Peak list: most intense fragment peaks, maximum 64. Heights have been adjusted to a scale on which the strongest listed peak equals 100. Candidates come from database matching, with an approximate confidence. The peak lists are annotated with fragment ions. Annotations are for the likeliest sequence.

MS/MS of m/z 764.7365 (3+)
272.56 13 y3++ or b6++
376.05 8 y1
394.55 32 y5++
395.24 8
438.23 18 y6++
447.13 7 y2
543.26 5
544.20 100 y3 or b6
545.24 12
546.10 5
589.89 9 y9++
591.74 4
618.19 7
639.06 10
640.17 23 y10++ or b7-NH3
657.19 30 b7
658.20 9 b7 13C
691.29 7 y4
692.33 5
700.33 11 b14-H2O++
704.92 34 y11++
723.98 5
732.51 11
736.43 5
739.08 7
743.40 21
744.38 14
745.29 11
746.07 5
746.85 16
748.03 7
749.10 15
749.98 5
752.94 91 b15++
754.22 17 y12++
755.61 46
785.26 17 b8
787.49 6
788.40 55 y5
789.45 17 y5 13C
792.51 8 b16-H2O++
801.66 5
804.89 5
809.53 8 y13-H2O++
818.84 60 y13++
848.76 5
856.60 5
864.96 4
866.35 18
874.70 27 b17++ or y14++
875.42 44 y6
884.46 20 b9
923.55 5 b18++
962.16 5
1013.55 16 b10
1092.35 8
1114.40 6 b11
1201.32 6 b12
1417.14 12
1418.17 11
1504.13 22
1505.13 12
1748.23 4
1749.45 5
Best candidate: VTGGQTIQVETSSESPFPAK(tmt) - 99%
Molecular formula: C97[13C]4H163N24[15N]O35; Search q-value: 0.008; Neutral mass: 2291.188 Da

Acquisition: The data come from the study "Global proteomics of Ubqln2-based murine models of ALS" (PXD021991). Species listed for the study: Homo sapiens and Mus musculus. The study asks how loss or mutation of the proteasome shuttle UBQLN2, linked to familial ALS/FTD, changes the proteome of mouse neural tissue. This dataset is one TMT10-plex of hippocampus from Ubqln2 knockout and wild-type littermate male mice. It was split into 12 high-pH reversed-phase fractions, each analysed by SPS-MS3. Sample details: material: hippocampus; tmt channels: Ubqln2 knockout and wild type littermates mixed; method: TMT10-plex SPS-MS3, Orbitrap Fusion; fraction: 11. The proteins were cleaved with trypsin. Fragmentation type: CID. Fragment masses are of low resolution, good to about 0.5 m/z.